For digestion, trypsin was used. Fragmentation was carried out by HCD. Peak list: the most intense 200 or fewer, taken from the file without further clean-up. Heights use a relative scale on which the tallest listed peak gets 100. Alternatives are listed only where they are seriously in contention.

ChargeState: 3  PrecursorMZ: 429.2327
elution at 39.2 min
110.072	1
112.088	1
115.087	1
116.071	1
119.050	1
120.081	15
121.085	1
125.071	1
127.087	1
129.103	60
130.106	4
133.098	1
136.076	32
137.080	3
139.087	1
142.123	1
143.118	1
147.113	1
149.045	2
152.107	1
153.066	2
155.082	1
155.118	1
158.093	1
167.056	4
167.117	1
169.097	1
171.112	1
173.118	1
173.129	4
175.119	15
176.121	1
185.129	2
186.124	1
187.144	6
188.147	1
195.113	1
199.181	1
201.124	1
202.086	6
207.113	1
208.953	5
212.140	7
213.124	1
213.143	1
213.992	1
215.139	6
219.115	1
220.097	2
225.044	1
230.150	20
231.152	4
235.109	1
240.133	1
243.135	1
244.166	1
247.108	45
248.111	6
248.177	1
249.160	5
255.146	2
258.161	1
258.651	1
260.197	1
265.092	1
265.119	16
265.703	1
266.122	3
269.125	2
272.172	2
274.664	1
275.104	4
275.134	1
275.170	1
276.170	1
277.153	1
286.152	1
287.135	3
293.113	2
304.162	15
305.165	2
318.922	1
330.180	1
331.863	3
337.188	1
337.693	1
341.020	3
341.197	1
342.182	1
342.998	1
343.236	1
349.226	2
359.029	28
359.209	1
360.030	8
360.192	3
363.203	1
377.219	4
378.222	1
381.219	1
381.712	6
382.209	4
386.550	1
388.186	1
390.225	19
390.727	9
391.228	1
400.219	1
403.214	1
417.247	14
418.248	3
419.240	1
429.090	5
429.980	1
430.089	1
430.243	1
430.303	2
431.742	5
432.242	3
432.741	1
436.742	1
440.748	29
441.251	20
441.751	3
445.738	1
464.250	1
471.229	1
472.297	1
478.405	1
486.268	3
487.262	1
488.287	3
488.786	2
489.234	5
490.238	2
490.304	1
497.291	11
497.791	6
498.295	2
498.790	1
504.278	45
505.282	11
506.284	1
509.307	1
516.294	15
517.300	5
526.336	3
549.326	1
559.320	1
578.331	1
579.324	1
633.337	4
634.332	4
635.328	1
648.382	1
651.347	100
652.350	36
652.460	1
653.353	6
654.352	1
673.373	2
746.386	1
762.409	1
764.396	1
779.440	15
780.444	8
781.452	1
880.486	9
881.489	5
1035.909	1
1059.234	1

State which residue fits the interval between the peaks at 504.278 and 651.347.
Peak-to-peak difference 147.069; matches phenylalanine (F), residue mass 147.068.

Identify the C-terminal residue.
Arginine, symbol R.

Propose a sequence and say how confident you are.
EYITKFSLER
Assignment confidence: secure

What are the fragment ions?
  112.088 immonium R-NH3
  120.081 immonium F
  121.085 immonium F 13C
  136.076 immonium Y
  137.080 immonium Y 13C
  158.093 y1-NH3
  173.129 int SL-CO
  175.119 y1
  176.121 y1 13C
  187.144 int IT-CO
  188.147 int IT-CO 13C
  201.124 int SL
  207.113 int FS-CO
  212.140 int TK-H2O
  213.143 int TK-H2O 13C
  215.139 int IT
  230.150 int TK
  231.152 int TK 13C
  235.109 int FS
  243.135 int LE
  248.177 int KF-CO
  249.160 int YI-CO
  265.119 a2
  266.122 a2 13C
  275.104 b2-H2O
  276.170 int KF
  277.153 int YI
  286.152 y2-H2O
  287.135 y2-NH3
  293.113 b2
  304.162 y2
  305.165 y2 13C
  331.863 y8^3+
  343.236 int ITK
  359.209 int TKF-H2O
  363.203 int KFS
  377.219 int TKF
  378.222 int TKF 13C
  381.219 y6-H2O^2+
  381.712 y6-NH3^2+
  388.186 b3-H2O
  390.225 y6^2+
  390.727 y6^2+ 13C
  391.228 y6^2+ 13C2
  400.219 y3-NH3
  417.247 y3
  418.248 y3 13C
  431.742 y7-H2O^2+
  432.242 y7-H2O^2+ 13C
  432.741 y7-H2O^2+ 13C2
  440.748 y7^2+
  441.251 y7^2+ 13C
  441.751 y7^2+ 13C2
  464.250 int TKFS
  486.268 y4-H2O
  488.287 y8-H2O^2+
  488.786 y8-H2O^2+ 13C
  489.234 b4-H2O
  490.238 b4-H2O 13C
  490.304 int ITKF
  497.291 y8^2+
  497.791 y8^2+ 13C
  498.295 y8^2+ 13C2
  504.278 y4
  505.282 y4 13C
  506.284 y4 13C2
  633.337 y5-H2O
  651.347 y5
  652.350 y5 13C
  653.353 y5 13C2
  654.352 y5 13C3
  762.409 y6-NH3
  764.396 b6-H2O
  779.440 y6
  780.444 y6 13C
  781.452 y6 13C2
  880.486 y7
  881.489 y7 13C